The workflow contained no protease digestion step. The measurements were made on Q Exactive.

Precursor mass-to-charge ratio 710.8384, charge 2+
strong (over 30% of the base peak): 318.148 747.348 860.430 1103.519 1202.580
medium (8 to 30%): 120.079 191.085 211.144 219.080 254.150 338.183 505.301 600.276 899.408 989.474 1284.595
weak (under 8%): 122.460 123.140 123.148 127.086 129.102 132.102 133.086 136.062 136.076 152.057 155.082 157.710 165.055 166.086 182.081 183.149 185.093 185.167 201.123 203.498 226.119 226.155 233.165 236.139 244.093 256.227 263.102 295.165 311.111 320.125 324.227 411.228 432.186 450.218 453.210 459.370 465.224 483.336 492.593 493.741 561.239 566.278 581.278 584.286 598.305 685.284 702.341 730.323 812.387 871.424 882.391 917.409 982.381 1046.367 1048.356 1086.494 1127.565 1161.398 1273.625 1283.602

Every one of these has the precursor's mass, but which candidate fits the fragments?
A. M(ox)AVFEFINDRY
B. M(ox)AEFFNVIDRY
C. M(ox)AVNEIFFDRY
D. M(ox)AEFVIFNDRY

C, peptide M(ox)AVNEIFFDRY. Ion types: b and y; matched: 9 for A, 6 for B, 13 for C and 6 for D.

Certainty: high, 99%
Annotation: 120.079 is F immonium; 136.076 is Y immonium; 155.082 is b(2)-CH4SO; 182.081 is y(1); 191.085 is a(2); 219.080 is b(2); 244.093 is NE internal; 254.150 is b(3)-CH4SO; 263.102 is FD internal; 318.148 is b(3); 338.183 is y(2); 453.210 is y(3); 561.239 is b(5); 600.276 is y(4); 730.323 is y(5)-NH3; 747.348 is y(5); 860.430 is y(6); 989.474 is y(7); 1086.494 is y(8)-NH3; 1103.519 is y(8); 1202.580 is y(9); 1273.625 is y(10)